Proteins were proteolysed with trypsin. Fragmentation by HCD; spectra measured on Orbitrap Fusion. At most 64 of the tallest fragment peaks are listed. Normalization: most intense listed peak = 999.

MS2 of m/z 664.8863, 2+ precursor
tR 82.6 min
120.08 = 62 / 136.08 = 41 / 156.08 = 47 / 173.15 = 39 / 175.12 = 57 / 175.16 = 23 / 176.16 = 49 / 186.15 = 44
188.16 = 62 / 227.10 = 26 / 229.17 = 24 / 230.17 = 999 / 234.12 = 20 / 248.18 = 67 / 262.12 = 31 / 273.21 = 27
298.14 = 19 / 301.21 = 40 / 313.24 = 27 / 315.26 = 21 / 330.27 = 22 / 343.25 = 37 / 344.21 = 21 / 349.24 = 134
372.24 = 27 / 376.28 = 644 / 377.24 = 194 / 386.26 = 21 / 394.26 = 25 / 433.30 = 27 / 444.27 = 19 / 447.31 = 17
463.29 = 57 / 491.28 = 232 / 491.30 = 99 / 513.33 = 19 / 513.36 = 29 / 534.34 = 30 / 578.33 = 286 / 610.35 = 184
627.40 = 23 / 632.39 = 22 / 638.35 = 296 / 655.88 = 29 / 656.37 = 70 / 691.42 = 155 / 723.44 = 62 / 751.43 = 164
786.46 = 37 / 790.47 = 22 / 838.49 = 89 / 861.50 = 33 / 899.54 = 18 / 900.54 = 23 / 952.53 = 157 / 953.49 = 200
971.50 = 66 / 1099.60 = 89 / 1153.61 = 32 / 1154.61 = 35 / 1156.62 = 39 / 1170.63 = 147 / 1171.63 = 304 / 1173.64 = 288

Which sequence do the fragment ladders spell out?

The precursor ion at m/z 664.8863 carries charge 2+, so its neutral mass is 1327.758 Da.

y ions: C-terminus first, starting mass water plus a proton (19.018):
y1 376.28: +357.26 = K(+229.16)
y2 491.30: +115.02 = D
y3 578.33: +87.03 = S
y4 691.42: +113.09 = L/I
y5 838.49: +147.07 = F
y6 952.53: +114.04 = N
The gap from the last y ion to the whole peptide (MH+) is 376.24, which corresponds to F with the terminal +229.16

Here is the b series, read from the N-terminus and starting from a proton (1.007):
b1 377.24: +376.23 = F with the terminal +229.16
b2 491.28: +114.04 = N
b3 638.35: +147.07 = F
b4 751.43: +113.08 = L/I
b6 953.49: +202.06 = a gap that could be A + M, or C + V, or D + S
What is left from the last b ion to MH+ less water: 357.26 = K(+229.16)

The peptide comes out as [TMT6plex]-FNFISDK[TMT6plex], calculated mass 1327.754 Da. The steps do not tell L from I, so the letters chosen there are not shown by the ladders.

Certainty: high
Peak labels:
ion	m/z
Imm-F	120.08
whole tag	230.17
internal-NF-CO	234.12
internal-NF	262.12
a1	349.24
y1	376.28
b1	377.24
a2	463.29
b2	491.28
y2	491.30
y3	578.33
a3	610.35
b3	638.35
p-H2O++	655.88
p-NH3++	656.37
y4	691.42
a4	723.44
b4	751.43
y5	838.49
y6	952.53
b6	953.49